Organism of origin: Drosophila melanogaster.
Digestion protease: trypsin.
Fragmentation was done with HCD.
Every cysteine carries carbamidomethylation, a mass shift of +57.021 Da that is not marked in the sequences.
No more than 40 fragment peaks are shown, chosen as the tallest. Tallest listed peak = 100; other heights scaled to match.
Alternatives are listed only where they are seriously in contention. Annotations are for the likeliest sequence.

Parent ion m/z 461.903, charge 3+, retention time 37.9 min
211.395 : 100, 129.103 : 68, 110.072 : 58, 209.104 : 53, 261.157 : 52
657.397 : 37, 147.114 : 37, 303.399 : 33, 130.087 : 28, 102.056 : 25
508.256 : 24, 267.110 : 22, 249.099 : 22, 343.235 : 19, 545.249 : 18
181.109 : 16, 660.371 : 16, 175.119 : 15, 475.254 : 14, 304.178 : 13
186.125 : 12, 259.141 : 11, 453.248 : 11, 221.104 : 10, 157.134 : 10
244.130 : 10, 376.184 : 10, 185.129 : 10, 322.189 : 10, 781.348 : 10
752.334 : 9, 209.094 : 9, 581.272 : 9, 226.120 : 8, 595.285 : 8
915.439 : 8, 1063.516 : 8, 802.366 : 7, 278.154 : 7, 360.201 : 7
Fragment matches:
147.114: y1 +K
261.157: y2 +N
376.184: y3 +D
475.254: y4 +V
660.371: y6 +GK
209.104: b2 +HA
322.189: b3 +I
508.256: b5 +GE
595.285: b6 +S
781.348: b8 +EG
129.103: y1-H2O
130.087: y1-NH3
244.130: y2-NH3
304.178: b3-H2O
181.109: a2
157.134: internal-AI-CO
185.129: internal-AI
186.125: internal-GK
102.056: immonium E
110.072: immonium H
Candidate: HAIGESEGKVDNK
ID confidence: near certain
Molecular formula: C57H94N18O22
Calculated mass: 1382.6790 Da
Intensity explained: 56%
From protein: Mitochondrial proton/calcium exchanger protein (Letm1, P91927)
Residues: 478-490
Organism: Drosophila melanogaster